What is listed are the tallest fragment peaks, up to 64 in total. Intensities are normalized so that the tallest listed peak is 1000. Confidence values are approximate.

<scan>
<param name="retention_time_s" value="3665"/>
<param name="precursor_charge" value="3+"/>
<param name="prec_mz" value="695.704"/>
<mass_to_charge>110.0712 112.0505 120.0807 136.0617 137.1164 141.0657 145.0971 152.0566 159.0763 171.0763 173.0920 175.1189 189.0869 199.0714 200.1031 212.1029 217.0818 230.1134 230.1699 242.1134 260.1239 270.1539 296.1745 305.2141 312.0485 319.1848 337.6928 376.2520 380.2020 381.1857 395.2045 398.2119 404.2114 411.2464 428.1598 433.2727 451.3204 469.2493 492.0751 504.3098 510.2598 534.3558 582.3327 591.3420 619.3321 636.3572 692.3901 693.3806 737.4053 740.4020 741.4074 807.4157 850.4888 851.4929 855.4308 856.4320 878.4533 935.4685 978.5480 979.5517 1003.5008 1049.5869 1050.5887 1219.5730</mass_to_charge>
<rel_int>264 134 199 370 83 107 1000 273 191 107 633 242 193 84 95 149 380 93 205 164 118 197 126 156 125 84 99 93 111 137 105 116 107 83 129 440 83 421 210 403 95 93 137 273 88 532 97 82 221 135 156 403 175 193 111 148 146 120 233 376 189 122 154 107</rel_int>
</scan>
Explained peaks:
175.1189 y_1+
411.2464 y_3+
270.1539 y_4++
636.3572 y_5+
737.4053 y_6+
850.4888 y_7+
978.5480 y_9+
1049.5869 y_10+
433.2727 b_1+
504.3098 b_2+
591.3420 b_3+
692.3901 b_4+
807.4157 b_5+
878.4533 b_6+
935.4685 b_7+
619.3321 y_5-NH3+
200.1031 internal AGA
212.1029 internal AGT-H2O
230.1134 internal AGT
242.1134 internal AST-H2O
260.1239 internal AST
110.0712 imm. H
305.2141 cleaved tag
1050.5887 y_10+ isotope
Interpretation: [TMTpro]-QASTDAGTAGALTPQHVR
How sure: 99%
Elemental formula: C81[13C]7H146N26[15N]2O30
Calculated monoisotopic mass: 2084.0935 Da
Backbone bonds with an ion: 15 of 17
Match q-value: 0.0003
Source protein: Transcriptional coactivator YAP1 (YAP1, P46937)
Protein positions: 107-124
Neutral mass: 2084.090 Da

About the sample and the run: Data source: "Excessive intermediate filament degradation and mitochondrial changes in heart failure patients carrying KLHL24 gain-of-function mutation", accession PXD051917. Taxonomy: Homo sapiens. Peptides were produced with trypsin as the protease. Fragmentation was carried out by HCD, with Orbitrap Exploris 480 as the instrument.